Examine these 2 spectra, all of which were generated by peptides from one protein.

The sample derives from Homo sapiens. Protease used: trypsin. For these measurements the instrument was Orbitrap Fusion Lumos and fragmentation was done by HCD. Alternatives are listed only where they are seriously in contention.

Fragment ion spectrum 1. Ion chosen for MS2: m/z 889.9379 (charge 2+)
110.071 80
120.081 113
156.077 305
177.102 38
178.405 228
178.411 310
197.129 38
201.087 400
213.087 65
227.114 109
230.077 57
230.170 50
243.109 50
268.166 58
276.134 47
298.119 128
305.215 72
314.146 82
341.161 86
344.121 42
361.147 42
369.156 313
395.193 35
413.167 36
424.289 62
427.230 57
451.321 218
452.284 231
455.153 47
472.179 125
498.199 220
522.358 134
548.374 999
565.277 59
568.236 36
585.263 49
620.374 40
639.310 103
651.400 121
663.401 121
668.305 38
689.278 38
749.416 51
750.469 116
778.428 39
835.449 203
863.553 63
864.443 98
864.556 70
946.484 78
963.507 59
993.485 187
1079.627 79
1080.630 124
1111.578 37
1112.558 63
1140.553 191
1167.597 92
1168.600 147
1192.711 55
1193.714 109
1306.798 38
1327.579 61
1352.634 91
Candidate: [TMTpro]-FPAEDEFPDLSAH
Probability correct: 0.90
Other possibilities: n/a
Identified fragments: 156.077 = y(1), 452.284 = b(1), 1140.553 = b(7), 993.485 = b(6), 120.081 = F immonium, 227.114 = y(2), 639.310 = y(6), 864.443 = b(5), 1352.634 = b(9), 314.146 = y(3), 110.071 = H immonium, 305.215 = cleaved tag, 1112.558 = a(7), 424.289 = a(1), 1327.579 = y(12), 427.230 = y(4), 749.416 = b(4), 620.374 = b(3), 689.278 = int(PAEDEF), 413.167 = int(PAED)

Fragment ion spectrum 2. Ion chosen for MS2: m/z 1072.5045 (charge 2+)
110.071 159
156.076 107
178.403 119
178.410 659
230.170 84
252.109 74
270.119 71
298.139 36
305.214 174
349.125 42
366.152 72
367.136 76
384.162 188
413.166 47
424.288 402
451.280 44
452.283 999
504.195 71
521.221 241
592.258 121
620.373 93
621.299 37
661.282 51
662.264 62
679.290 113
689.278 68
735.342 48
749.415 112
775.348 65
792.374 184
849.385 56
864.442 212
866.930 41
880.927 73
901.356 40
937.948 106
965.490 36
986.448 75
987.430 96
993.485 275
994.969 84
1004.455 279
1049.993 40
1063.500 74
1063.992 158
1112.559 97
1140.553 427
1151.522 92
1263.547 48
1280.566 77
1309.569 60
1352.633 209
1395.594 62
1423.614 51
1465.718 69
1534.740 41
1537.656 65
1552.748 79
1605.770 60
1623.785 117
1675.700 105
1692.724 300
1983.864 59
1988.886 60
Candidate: [TMTpro]-FPAEDEFPDLSAHNNH
Probability correct: 0.99
Other possibilities: n/a
Identified fragments: 452.283 = b(1), 1140.553 = b(7), 424.288 = a(1), 1692.724 = y(15), 1004.455 = y(9), 993.485 = b(6), 521.221 = y(4), 864.442 = b(5), 1352.633 = b(9), 384.162 = y(3), 792.374 = y(7), 305.214 = cleaved tag, 110.071 = H immonium, 1063.992 = parent-NH3++, 592.258 = y(5), 1623.785 = b(12), 679.290 = y(6), 749.415 = b(4), 156.076 = y(1), 937.948 = b(14)++, 1675.700 = y(15)-NH3, 1112.559 = a(7), 987.430 = y(9)-NH3, 620.373 = b(3), 1151.522 = y(10), 994.969 = b(15)++, 1552.748 = b(11), 1280.566 = y(11), 367.136 = y(3)-NH3, 986.448 = y(9)-H2O, 252.109 = y(2)-H2O, 1063.500 = parent-H2O++, 880.927 = b(13)++, 366.152 = y(3)-H2O, 270.119 = y(2), 504.195 = y(4)-NH3, 1465.718 = b(10), 689.278 = int(PAEDEF), 775.348 = y(7)-NH3, 1395.594 = y(12), 662.264 = y(6)-NH3, 1605.770 = b(12)-H2O, 661.282 = y(6)-H2O, 1263.547 = y(11)-NH3, 413.166 = int(PAED), 1534.740 = b(11)-H2O, 621.299 = int(PDLSAH), 298.139 = int(PAE), 965.490 = a(6)

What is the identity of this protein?
Creatine kinase B-type (CKB, P12277).

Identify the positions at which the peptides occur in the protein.
FPAEDEFPDLSAH (14-26), FPAEDEFPDLSAHNNH (14-29).

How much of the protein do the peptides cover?
Coverage: 16 of 381 residues, 4%.